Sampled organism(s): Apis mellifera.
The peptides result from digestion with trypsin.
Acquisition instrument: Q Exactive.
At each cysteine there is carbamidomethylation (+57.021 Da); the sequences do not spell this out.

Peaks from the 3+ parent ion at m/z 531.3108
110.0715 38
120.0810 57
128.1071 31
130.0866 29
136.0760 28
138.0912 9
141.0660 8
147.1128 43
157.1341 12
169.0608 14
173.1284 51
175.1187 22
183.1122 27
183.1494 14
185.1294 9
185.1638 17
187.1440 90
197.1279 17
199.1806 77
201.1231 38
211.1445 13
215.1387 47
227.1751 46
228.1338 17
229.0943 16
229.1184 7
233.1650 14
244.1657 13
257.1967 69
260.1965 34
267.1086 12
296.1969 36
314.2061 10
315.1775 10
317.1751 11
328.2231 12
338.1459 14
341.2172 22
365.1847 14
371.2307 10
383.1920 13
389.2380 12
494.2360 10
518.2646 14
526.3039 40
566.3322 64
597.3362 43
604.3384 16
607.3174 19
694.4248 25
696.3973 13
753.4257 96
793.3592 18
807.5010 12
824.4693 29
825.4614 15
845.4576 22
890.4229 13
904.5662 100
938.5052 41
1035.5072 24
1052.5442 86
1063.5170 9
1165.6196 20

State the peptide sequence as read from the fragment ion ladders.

Given a precursor m/z of 531.3108 and a charge of 3+, the neutral mass equals 1590.911 Da.

The y ladder begins at 19.018 (water plus a proton) and is read from the C-terminus:
y1 147.1128: +128.0950 = K
y2 260.1965: +113.0837 = L/I
y3 389.2380: +129.0415 = E
y4 526.3039: +137.0659 = H
y5 597.3362: +71.0323 = A
y6 696.3973: +99.0611 = V
y7 753.4257: +57.0284 = G
y8 824.4693: +71.0436 = A
y9 938.5052: +114.0359 = N
y10 1052.5442: +114.0390 = N
y11 1165.6196: +113.0754 = L/I
From the last y ion up to MH+: 426.30 = a gap that this step does not resolve

Reading from the N-terminal end, the b series starts at a proton (1.007):
b2 201.1231: +200.1158 = tentatively L/I + S, or T + V, order unknown
b3 314.2061: +113.0830 = L/I

Between the cleavages of b 314.2061 and y 1165.6196, by the precursor mass: 113.10 = L/I

The steps fix [200.1158 Da]LLLNNAGVAHELK, where a mass stands for residues that they leave open. Mass does not tell L from I, so L stands for either.

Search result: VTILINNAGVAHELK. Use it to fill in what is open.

VT weighs 200.116, for the gap of 200.1158.
Its calculated mass is 1590.909 Da, and the precursor gives 1590.911.

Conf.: 99%
Matched peaks: {"Imm-H": 110.0715, "y1-NH3": 130.0866, "y1": 147.1128, "a2": 173.1284, "b2-H2O": 183.1122, "TI-CO internal": 187.1440, "TI-H2O internal": 197.1279, "IL-CO internal": 199.1806, "b2": 201.1231, "TI internal": 215.1387, "IL internal": 227.1751, "IN internal": 228.1338, "NN internal": 229.0943, "y2": 260.1965, "HE internal": 267.1086, "b3-H2O": 296.1969, "b3": 314.2061, "TIL internal": 328.2231, "AHE internal": 338.1459, "LIN internal": 341.2172, "y3-H2O": 371.2307, "y3": 389.2380, "y10-NH3^2+": 518.2646, "y4": 526.3039, "y5": 597.3362, "y6": 696.3973, "y7": 753.4257, "y8": 824.4693, "y9": 938.5052, "y10-NH3": 1035.5072, "y10": 1052.5442, "y11": 1165.6196}